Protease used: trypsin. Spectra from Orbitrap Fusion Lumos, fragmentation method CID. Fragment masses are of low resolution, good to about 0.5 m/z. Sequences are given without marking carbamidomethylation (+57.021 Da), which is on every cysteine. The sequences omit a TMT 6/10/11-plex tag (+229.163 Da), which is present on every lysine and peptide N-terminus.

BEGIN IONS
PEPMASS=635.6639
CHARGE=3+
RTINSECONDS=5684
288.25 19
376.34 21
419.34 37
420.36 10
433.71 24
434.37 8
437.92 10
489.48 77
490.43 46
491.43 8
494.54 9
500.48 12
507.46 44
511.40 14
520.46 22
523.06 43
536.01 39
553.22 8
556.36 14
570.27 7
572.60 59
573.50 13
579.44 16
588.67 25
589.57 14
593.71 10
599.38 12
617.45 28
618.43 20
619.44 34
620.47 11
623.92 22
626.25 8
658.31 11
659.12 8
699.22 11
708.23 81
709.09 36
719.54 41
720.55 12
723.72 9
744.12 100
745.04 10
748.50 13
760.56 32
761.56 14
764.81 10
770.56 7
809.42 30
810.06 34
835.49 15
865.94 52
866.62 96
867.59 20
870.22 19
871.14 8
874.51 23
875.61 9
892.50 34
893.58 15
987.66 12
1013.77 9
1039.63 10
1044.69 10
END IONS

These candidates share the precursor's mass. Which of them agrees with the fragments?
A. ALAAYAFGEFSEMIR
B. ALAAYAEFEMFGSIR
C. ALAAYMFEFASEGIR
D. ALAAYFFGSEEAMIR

The answer is D.

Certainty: 0.99
Assigned peaks: 288.25 y2, 419.34 y3, 619.44 y5, 748.50 y6, 835.49 y7, 892.50 y8, 1039.63 y9, 520.46 y9^2, 556.36 b4, 719.54 b5, 866.62 b6, 1013.77 b7, 507.46 b7^2, 536.01 b8^2, 579.44 b9^2, 708.23 b11^2, 744.12 b12^2, 809.42 b13^2, 865.94 b14^2, 874.51 y8-H2O, 570.27 b9-H2O^2, 420.36 y3 13C, 620.47 y5 13C, 720.55 b5 13C, 867.59 b6 13C, 875.61 y8-H2O 13C, 893.58 y8 13C